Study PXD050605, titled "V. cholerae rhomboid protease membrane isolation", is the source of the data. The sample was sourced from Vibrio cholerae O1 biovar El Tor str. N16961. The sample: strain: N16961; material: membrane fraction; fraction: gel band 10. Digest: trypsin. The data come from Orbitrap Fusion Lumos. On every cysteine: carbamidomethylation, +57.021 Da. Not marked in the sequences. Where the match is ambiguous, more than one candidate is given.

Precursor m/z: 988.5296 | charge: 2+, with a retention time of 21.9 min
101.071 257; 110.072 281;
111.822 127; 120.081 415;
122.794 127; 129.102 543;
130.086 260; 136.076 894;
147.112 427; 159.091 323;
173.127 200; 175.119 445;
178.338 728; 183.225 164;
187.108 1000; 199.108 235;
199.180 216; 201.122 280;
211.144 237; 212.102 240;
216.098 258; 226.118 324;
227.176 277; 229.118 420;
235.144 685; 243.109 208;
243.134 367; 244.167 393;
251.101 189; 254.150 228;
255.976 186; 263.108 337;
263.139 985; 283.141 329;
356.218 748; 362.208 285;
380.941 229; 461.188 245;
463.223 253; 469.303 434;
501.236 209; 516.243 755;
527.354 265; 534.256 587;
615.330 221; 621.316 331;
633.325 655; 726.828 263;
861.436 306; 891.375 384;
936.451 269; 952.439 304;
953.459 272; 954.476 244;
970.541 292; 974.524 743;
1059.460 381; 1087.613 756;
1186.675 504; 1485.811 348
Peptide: VYVEGNQVIIEYTHLAK
ID confidence: 99%
Elemental formula: C91H142N22O27 | Calculated mass: 1975.0415 Da | Error: +1.6 ppm | Share of listed intensity explained: 36% | Cleavages seen: 8 of 16 | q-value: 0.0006 | Source protein: HTH cro/C1-type domain-containing protein (VC_A0271, Q9KMP9) | Location: 99-115 | Stretches of unproven order: V1-Y2, G5-Q7, E11-A16
Peak annotations:
101.071 257 (imm(Q)); 110.072 281 (imm(H));
111.822 127 (unknown); 120.081 415 (unknown);
122.794 127 (unknown); 129.102 543 (y1-18);
130.086 260 (y1-17); 136.076 894 (imm(Y));
147.112 427 (y1); 159.091 323 (unknown);
173.127 200 (unknown); 175.119 445 (unknown);
178.338 728 (unknown); 183.225 164 (unknown);
187.108 1000 (unknown); 199.108 235 (unknown);
199.180 216 (unknown); 201.122 280 (y2-17);
211.144 237 (unknown); 212.102 240 (unknown);
216.098 258 (unknown); 226.118 324 (unknown);
227.176 277 (unknown); 229.118 420 (unknown);
235.144 685 (a2); 243.109 208 (unknown);
243.134 367 (unknown); 244.167 393 (unknown);
251.101 189 (unknown); 254.150 228 (unknown);
255.976 186 (unknown); 263.108 337 (unknown);
263.139 985 (b2); 283.141 329 (unknown);
356.218 748 (int. IIE); 362.208 285 (b3);
380.941 229 (unknown); 461.188 245 (unknown);
463.223 253 (unknown); 469.303 434 (unknown);
501.236 209 (unknown); 516.243 755 (unknown);
527.354 265 (unknown); 534.256 587 (unknown);
615.330 221 (unknown); 621.316 331 (unknown);
633.325 655 (unknown); 726.828 263 (unknown);
861.436 306 (y7); 891.375 384 (unknown);
936.451 269 (unknown); 952.439 304 (unknown);
953.459 272 (unknown); 954.476 244 (unknown);
970.541 292 (unknown); 974.524 743 (y8);
1059.460 381 (unknown); 1087.613 756 (y9);
1186.675 504 (y10); 1485.811 348 (y13)